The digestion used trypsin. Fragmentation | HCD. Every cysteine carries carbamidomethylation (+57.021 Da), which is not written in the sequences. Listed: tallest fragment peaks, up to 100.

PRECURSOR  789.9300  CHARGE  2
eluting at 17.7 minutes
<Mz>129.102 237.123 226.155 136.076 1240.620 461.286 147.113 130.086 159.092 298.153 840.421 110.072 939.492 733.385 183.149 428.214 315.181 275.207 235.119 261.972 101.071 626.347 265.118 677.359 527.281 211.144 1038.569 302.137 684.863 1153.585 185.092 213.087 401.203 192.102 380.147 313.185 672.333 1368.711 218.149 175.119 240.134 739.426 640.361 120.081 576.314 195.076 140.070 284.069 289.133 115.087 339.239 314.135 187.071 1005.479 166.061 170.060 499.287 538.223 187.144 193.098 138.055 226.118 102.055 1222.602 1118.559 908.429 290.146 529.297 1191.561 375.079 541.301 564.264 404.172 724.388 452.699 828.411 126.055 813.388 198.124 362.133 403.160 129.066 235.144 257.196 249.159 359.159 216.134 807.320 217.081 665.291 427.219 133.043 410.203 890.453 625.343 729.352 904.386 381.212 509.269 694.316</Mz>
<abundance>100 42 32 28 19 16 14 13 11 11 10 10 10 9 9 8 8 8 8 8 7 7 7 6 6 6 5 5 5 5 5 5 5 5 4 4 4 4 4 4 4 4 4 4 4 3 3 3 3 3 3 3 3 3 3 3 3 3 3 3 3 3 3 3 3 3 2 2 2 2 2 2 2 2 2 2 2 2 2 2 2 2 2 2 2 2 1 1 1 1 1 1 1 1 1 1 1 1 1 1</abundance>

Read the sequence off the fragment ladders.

The precursor appears at m/z 789.9300 with charge 2+; its neutral mass is 1577.845 Da.

y-ion series, C-terminus onward, starting at 19.018 (water plus a proton):
y1 147.113: +128.095 = K
y2 275.207: +128.094 = K
y3 461.286: +186.079 = W
y4 576.314: +115.028 = D
y5 677.359: +101.045 = T
y6 840.421: +163.062 = Y
y7 939.492: +99.071 = V
y8 1038.569: +99.077 = V
y9 1153.585: +115.016 = D
y10 1240.620: +87.035 = S
y11 1368.711: +128.091 = K
What remains between the final y ion and the whole peptide (MH+)? 210.14 = a gap consistent with L/I + P

b-ion series, N-terminus onward, starting at 1.007 (a proton):
b2 211.144: +210.137 = a gap consistent with L/I + P
b3 339.239: +128.095 = K
b5 541.301: +202.062 = a gap consistent with A + M, or D + S
b6 640.361: +99.060 = V
b7 739.426: +99.065 = V
b ion 1118.559: +379.133 = an unread stretch
Beyond the last b ion, up to the whole peptide (MH+, less water): 442.28 = an unread stretch

From these steps alone: <210.137>KSDVVYTDWKK.

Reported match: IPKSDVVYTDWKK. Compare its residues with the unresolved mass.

210.137 = IP (calculated 210.137)
The peptide's calculated mass is 1577.845 Da.

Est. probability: 99%
Peak assignments: {"y1-18": 129.102, "y1-17": 130.086, "immonium Y": 136.076, "y1": 147.113, "immonium W": 159.092, "a2": 183.149, "b2": 211.144, "y2-18": 257.196, "y2": 275.207, "internal PKS": 313.185, "b3": 339.239, "internal YTD-18": 362.133, "internal YTD": 380.147, "internal SDVV": 401.203, "internal TDW": 403.160, "internal PKSD": 428.214, "y3": 461.286, "internal PKSDV": 527.281, "b5": 541.301, "y4": 576.314, "internal PKSDVV": 626.347, "b6": 640.361, "y5": 677.359, "y11^2": 684.863, "y12-18^2": 724.388, "y12^2": 733.385, "b7": 739.426, "y6": 840.421, "y7": 939.492, "y8": 1038.569, "b10": 1118.559, "y9": 1153.585, "y10-18": 1222.602, "y10": 1240.620, "y11": 1368.711}